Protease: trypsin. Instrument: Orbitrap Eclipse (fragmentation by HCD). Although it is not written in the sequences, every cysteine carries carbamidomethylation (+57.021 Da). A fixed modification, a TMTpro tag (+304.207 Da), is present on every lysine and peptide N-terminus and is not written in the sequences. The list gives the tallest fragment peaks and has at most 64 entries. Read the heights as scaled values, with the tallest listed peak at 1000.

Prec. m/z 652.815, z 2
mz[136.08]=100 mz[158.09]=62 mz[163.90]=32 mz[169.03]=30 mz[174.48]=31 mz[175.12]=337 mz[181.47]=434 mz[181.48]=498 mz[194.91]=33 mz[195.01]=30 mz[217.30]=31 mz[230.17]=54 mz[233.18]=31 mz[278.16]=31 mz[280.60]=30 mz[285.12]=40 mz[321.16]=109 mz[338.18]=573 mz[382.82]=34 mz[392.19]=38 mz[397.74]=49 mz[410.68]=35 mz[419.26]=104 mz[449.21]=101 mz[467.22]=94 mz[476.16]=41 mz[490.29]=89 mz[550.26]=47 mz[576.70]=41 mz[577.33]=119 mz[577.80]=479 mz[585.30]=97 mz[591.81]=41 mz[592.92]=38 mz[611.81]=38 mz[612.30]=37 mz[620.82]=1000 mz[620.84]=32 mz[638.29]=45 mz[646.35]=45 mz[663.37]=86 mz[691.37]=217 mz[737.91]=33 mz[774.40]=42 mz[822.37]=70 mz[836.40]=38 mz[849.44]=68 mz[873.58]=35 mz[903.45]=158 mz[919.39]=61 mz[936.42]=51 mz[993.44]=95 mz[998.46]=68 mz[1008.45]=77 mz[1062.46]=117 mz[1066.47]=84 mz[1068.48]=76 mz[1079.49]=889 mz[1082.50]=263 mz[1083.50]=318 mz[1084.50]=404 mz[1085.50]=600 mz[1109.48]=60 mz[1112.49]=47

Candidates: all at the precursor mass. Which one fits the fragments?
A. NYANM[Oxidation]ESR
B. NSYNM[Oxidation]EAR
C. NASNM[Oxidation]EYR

C, sequence NASNM[Oxidation]EYR.

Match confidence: 0.99
Matched peaks: {"136.08": "imm. Y", "158.09": "y1-NH3", "175.12": "y1", "321.16": "y2-NH3", "338.18": "y2", "419.26": "b1", "449.21": "y3-H2O", "467.22": "y3", "490.29": "b2", "550.26": "y4-CH4SO", "577.33": "b3", "620.82": "parent-CH4SO²⁺", "663.37": "a4", "691.37": "b4", "774.40": "b5-CH4SO", "822.37": "y7-CH4SO", "903.45": "b6-CH4SO", "1112.49": "b7-H2O"}